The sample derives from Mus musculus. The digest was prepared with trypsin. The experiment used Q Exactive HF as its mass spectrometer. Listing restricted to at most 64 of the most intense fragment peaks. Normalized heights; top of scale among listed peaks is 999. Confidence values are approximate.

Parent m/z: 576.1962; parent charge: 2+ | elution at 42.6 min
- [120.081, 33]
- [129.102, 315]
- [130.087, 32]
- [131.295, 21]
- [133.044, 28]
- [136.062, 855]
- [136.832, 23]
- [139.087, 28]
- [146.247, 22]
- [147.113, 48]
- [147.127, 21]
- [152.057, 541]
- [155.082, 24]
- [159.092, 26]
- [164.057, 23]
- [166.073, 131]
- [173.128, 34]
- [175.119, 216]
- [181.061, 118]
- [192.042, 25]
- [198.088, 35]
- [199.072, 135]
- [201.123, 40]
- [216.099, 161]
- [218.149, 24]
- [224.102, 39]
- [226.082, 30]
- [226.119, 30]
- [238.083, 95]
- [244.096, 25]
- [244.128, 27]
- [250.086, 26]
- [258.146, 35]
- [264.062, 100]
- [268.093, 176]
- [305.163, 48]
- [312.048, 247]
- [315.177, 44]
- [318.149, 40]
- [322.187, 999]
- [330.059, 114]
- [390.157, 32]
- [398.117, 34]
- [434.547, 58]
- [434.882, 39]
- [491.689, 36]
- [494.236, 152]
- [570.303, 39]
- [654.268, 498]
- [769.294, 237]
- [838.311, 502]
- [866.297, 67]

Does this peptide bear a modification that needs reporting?
Yes. Modification entry: phosphorylation on S3 and carbamidomethylation on C5.

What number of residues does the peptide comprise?
It has 9 residues.

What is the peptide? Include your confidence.
SQS[Phospho]DC[Carbamidomethyl]GDFR [99%]

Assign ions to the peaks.
175.119 = y1, 322.187 = y2, 494.236 = y4, 654.268 = y5, 769.294 = y6, 216.099 = b2, 305.163 = y2-NH3, 838.311 = y7-H3PO4, 198.088 = b2-H2O, 199.072 = b2-NH3, 120.081 = immonium F, 133.044 = immonium C(cam)

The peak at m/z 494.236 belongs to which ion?
Peak m/z 494.236 -> y4: the last 4 residues (GDFR), charge 1+.